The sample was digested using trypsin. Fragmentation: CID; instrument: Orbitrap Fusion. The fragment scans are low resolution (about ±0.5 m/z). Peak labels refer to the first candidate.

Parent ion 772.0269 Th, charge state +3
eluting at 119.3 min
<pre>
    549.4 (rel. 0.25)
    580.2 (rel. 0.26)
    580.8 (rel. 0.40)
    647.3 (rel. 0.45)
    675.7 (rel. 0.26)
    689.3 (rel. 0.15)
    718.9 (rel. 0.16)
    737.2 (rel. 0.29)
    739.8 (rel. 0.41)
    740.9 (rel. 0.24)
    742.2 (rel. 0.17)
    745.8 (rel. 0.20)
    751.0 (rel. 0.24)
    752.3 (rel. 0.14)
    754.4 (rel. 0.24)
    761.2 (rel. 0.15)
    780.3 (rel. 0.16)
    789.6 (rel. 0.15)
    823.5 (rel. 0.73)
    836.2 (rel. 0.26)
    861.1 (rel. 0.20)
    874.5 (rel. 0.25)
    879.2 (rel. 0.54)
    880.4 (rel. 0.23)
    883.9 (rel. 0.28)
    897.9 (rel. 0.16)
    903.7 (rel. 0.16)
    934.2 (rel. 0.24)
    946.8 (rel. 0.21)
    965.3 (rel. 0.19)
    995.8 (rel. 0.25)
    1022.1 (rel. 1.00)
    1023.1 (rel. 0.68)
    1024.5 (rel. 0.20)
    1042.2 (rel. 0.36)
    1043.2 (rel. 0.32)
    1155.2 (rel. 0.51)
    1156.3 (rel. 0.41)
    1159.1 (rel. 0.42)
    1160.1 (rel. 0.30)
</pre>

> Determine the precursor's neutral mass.
The neutral mass is 2313.059 Da, from (m/z − 1.00728) × 3.

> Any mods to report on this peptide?
Yes. To be listed: a TMT 6/10/11-plex tag on the N-terminus, carbamidomethylation on C5, carbamidomethylation on C13 and carbamidomethylation on C16.

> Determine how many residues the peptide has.
The peptide is 17 residues long.

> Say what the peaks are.
737.2: y5+
836.2: y6+
965.3: y7+
1022.1: y8+
1159.1: y9+
580.2: y9++
879.2: b6+
1042.2: b7+
1155.2: b8+
647.3: b9++
675.7: b10++
739.8: b11++
789.6: b12++
934.2: b14++
861.1: b6-H2O+
780.3: b5+ or b12-H2O++
880.4: b6+ isotope
1023.1: y8+ isotope
1156.3: b8+ isotope
1160.1: y9+ isotope

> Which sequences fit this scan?
(tmt)-FGDAC(cam)VYLHGEVC(cam)EIC(cam)R (prob. 99%)

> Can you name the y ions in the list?
y5, y6, y7, y8 and y9.

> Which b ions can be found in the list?
b6, b7, b8, b9, b10, b11, b12 and b14.